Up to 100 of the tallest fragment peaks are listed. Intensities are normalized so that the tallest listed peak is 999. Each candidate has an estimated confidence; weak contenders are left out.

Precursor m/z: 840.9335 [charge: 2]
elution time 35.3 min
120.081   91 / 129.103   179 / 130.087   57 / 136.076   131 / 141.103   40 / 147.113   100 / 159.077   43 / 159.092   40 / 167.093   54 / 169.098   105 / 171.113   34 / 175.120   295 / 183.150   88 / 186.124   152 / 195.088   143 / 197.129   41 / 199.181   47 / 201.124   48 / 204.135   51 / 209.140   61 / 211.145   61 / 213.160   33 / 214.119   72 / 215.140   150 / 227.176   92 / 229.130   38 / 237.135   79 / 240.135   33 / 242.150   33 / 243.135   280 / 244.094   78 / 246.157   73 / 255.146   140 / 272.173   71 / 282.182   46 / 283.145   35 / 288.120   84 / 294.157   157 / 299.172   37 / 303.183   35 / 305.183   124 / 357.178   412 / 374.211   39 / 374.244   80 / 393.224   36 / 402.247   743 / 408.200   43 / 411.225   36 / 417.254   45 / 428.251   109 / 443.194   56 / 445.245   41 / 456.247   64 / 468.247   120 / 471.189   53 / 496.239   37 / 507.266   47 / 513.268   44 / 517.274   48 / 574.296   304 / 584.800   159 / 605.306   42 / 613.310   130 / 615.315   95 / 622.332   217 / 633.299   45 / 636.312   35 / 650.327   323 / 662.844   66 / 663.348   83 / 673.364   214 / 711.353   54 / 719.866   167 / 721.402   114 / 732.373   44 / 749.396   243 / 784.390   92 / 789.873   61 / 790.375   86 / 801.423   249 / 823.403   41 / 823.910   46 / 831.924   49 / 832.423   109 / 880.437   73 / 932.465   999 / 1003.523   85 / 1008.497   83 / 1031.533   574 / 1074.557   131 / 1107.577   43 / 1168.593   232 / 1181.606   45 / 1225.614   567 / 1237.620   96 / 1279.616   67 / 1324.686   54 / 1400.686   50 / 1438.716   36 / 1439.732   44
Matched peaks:
| m/z | ion |
|---|---|
| 932.47 | y_9+ |
| 402.25 | y_4+ |
| 1031.53 | y_10+ |
| 1225.61 | y_12+ |
| 357.18 | b_3+ |
| 650.33 | b_6+ |
| 574.30 | y_6+ |
| 175.12 | y_1+ |
| 243.14 | b_2+ |
| 801.42 | y_8+ |
| 749.40 | b_7+ |
| 1168.59 | y_11+ |
| 622.33 | a_6+ |
| 673.36 | y_7+ |
| 719.87 | y_14++ |
| 584.80 | y_11++ |
| 294.16 | int(VGH) |
| 186.12 | int(NV-CO) |
| 215.14 | a_2+ |
| 195.09 | int(GH) |
| 613.31 | y_12++ |
| 721.40 | a_7+ |
| 832.42 | precursor-NH3++ |
| 428.25 | a_4+ |
| 784.39 | y_15++ |
| 1008.50 | b_9+ |
| 663.35 | y_13++ iso1 |
| 237.14 | int(HV) |
| 244.09 | int(EN) |
| 880.44 | b_8+ |
| 246.16 | y_2+ |
| 214.12 | int(NV) |
| 1279.62 | b_12+ |
| 662.84 | y_13++ |
| 456.25 | b_4+ |
| 209.14 | int(HV-CO) |
| 167.09 | int(GH-CO) |
| 711.35 | y_14-NH3++ |
| 1324.69 | y_13+ |
| 831.92 | precursor-H2O++ |
| 517.27 | y_5+ |
| 507.27 | y_10-H2O++ |
| 633.30 | b_6-NH3+ |
| 513.27 | b_5+ |
| 1439.73 | y_14+ iso1 |
| 732.37 | b_7-NH3+ |
| 408.20 | int(NVGH) |
| 229.13 | y_2-NH3+ |
| 496.24 | b_5-NH3+ |
| 1438.72 | y_14+ |
| 393.22 | int(VGHV) |
| 171.11 | int(VA) |
Shortlist:
* LENVGHVMQVGDGVAR | 99%
PTMs: none | Elemental formula: C70H117N23O23S | Matched intensity: 73% | Bond coverage: 14 of 15 | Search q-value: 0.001 | Neutral mass: 1679.852 Da

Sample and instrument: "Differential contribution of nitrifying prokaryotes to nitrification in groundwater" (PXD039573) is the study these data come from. Experimental condition: material: groundwater filter biomass (0.2 µm); setting: karstic carbonate rock aquifer groundwater; extract: phenol-chloroform protein extract, in-gel tryptic digest. Proteins were proteolysed with trypsin. The spectra come from Q Exactive HF, and fragmentation was by HCD.